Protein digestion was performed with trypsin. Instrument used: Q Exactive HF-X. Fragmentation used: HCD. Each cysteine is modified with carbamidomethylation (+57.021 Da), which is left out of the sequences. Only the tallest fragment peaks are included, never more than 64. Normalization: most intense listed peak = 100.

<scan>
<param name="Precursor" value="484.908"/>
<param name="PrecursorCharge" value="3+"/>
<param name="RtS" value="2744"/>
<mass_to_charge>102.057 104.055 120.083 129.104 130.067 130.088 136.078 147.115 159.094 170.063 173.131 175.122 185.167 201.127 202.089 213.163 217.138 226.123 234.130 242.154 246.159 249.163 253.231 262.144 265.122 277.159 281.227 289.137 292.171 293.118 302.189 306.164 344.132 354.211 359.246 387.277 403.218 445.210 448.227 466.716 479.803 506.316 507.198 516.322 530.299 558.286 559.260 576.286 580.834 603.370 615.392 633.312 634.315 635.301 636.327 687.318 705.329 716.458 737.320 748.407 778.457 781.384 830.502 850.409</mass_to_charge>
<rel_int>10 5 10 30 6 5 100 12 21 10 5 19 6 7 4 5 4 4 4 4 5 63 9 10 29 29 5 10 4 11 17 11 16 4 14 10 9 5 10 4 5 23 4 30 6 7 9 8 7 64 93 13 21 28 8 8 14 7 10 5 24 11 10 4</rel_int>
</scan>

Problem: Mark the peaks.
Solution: [(102.057, "imm. E"), (104.055, "imm. M"), (129.104, "y1-H2O"), (130.088, "y1-NH3"), (136.078, "imm. Y"), (147.115, "y1"), (159.094, "imm. W"), (262.144, "y2"), (292.171, "b2"), (344.132, "PMD internal"), (448.227, "y3"), (507.198, "YPMD internal"), (559.260, "y4-NH3"), (576.286, "y4"), (635.301, "b5"), (687.318, "y5-H2O"), (705.329, "y5")]

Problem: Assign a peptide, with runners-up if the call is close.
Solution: KYPMDIEQWDK
Reliability: confident
Runners-up: none

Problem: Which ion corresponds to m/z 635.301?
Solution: That peak, m/z 635.301, is b5: the first 5 residues (KYPMD), charge 1+.

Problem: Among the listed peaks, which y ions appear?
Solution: y1, y2, y3, y4 and y5.

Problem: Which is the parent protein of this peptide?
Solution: ABC transporter substrate-binding protein (CNY62_03430, A0A291KJL6, Brochothrix thermosphacta), residues 165 to 175; the same sequence is also encoded elsewhere (other genes: 1).

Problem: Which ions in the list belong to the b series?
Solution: b2 and b5.